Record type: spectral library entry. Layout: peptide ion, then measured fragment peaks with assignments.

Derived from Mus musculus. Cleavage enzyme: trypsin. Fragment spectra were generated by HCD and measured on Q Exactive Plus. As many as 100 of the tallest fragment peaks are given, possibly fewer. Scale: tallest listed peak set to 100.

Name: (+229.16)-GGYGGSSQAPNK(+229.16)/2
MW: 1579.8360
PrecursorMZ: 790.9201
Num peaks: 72
110.071 5
136.075 2 imm. Y
158.092 2
159.133 1
167.081 1
173.149 6
175.119 6
175.156 2
176.159 3
186.153 3
188.159 6
212.102 1 PN internal
229.166 2
230.169 100 intact tag
245.182 2
246.155 13
259.196 2 a1
287.191 5 b1
313.243 2
316.217 5 a2
323.018 7
344.212 16 b2
376.275 34 y1
380.037 2
415.250 1
429.246 2
430.242 2
432.254 2
433.236 8
473.290 5 y2-17
479.280 15 a3
490.318 4 y2
501.284 1
507.276 10 b3
548.784 2
560.279 4
564.294 8 b4
579.259 5
580.783 6
587.369 80 y3
620.322 9
621.320 10 b5
658.406 21 y4
676.345 2
680.354 6 a6
708.347 9 b6
767.384 2 a7
769.440 4 y5-17
773.402 2
777.367 2 b7-18
781.913 5 precursor-18^2+
782.412 18 precursor-17^2+
786.460 2 y5
795.381 13 b7
812.406 10
873.495 2 y6
895.444 12 a8
905.431 5 b8-18
906.419 2 b8-17
923.438 39 b8
966.477 7 a9
994.475 31 b9
1017.539 2 y8
1074.567 5 y9
1205.574 2 b11
1206.555 5
1223.573 4
1351.670 4
1405.690 3
1407.682 2
1422.708 14
1423.708 23
How sure: confident, 99%

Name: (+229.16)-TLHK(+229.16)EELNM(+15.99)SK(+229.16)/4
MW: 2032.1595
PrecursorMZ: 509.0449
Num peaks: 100
102.055 3 imm. E
110.071 53 imm. H
136.075 3
156.123 3
157.125 5
173.149 4
175.119 4
175.156 4
176.159 6
181.060 5
188.159 2
197.128 3
198.087 3
215.160 2
223.151 22 y2-18^2+
229.166 4
230.169 100 intact tag
248.180 7
277.124 4
277.186 12
287.191 2
291.183 33 b3^2+
292.665 3
303.222 3 a1
304.212 3
304.665 3
313.207 3
313.243 9
313.543 21 b4^3+
313.670 6
322.183 2
329.154 4
330.270 7
331.217 17 b1
347.226 19
356.224 5
356.557 38 b5^3+
376.274 49 y1
384.237 5
386.260 3
390.240 24
393.568 4
399.238 4
399.572 68 b6^3+
415.928 2
416.269 13
416.306 6 a2
421.931 7
426.291 3 b2-18
427.935 9
431.263 3
436.936 3
437.267 9 b7^3+
444.301 44 b2
445.298 15 y2-18
455.814 5
460.273 5
463.306 56 y2
469.607 6
469.812 21 b4^2+
473.292 6
475.280 15 b8^3+
475.790 5
476.791 19
477.783 3
484.288 5
484.538 7
487.306 5 K(+229.16)E internal
488.293 3
488.790 11
489.040 12
497.287 3
504.789 3 precursor-17^4+
520.336 8
534.333 22 b5^2+
546.343 19 y3-64
581.359 5 b3
584.856 18
589.850 3 b6-18^2+
598.347 6
598.854 46 b6^2+
599.679 3
610.342 7 y3
616.351 2 K(+229.16)EE internal
641.399 9
643.359 8
654.902 2
655.396 10 b7^2+
660.386 11 y4-64
663.909 6
671.354 4
703.908 3 b8-17^2+
707.358 3 y4-17
712.416 15 b8^2+
724.383 3 y4
754.428 11
762.941 3
861.472 5
863.476 3
1041.583 3
How sure: confident, 99%